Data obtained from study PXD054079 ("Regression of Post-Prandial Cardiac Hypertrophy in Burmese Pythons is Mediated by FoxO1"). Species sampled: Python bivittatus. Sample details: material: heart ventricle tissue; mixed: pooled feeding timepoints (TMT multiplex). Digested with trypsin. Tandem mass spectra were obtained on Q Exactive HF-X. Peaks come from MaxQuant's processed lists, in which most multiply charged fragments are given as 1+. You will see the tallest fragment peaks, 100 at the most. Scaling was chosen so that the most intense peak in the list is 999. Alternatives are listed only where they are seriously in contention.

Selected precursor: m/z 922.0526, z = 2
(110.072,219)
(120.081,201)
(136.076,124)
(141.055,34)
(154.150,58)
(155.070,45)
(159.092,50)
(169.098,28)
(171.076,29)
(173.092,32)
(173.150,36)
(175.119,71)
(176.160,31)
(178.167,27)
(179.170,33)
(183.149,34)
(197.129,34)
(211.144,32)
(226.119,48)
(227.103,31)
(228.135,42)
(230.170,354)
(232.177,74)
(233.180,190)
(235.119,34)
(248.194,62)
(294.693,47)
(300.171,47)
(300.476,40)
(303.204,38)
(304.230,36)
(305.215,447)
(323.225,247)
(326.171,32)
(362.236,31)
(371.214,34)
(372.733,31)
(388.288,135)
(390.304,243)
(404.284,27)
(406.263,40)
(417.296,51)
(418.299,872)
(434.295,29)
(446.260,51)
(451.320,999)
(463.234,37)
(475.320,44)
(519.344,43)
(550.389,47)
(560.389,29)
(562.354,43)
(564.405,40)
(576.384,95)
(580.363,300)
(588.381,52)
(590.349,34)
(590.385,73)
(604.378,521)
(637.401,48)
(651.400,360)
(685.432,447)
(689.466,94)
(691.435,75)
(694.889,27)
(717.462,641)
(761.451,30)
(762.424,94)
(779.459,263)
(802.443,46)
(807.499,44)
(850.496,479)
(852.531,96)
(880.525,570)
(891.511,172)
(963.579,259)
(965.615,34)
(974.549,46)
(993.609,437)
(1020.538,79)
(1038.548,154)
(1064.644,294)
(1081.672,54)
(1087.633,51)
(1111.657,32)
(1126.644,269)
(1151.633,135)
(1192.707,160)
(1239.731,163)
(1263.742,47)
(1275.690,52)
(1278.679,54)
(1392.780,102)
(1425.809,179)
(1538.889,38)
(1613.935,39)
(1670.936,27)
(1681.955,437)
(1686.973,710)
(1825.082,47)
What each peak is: y1 +K[+304.2071] = 451.320, y2 +E = 580.363, y3 +A = 651.400, y4 +Q = 779.459, y5 +A = 850.496, y6 +L = 963.579, y7 +Y = 1126.644, y8 +L = 1239.731, y9 +W = 1425.809, b1 +[+304.2071]-L = 418.299, b2 +W = 604.378, b3 +L = 717.462, b4 +Y = 880.525, b5 +L = 993.609, b6 +A = 1064.644, b7 +Q = 1192.707, b8 +A = 1263.742, b9 +E = 1392.780, y1-NH3 = 434.295, y2-H2O = 562.354, y4-H2O = 761.451, a1 = 390.304, a2 = 576.384, a3 = 689.466, a4 = 852.531, a5 = 965.615, int(WL) = 300.171, int(WLY) = 463.234, imm Y = 136.076, imm W = 159.092, whole tag = 305.215
Suggested sequence: [+304.2071]-LWLYLAQAEK[+304.2071] (0.99)
Mods: a TMTpro tag on the N-terminus and a TMTpro tag on K10; Calculated mass: 1842.0901 Da; Explained intensity: 58%; Backbone bonds with an ion: 9 of 9; Protein match: Adenylosuccinate lyase (ADSL, A0A9F2N4Y3); Observed mass: 1842.091 Da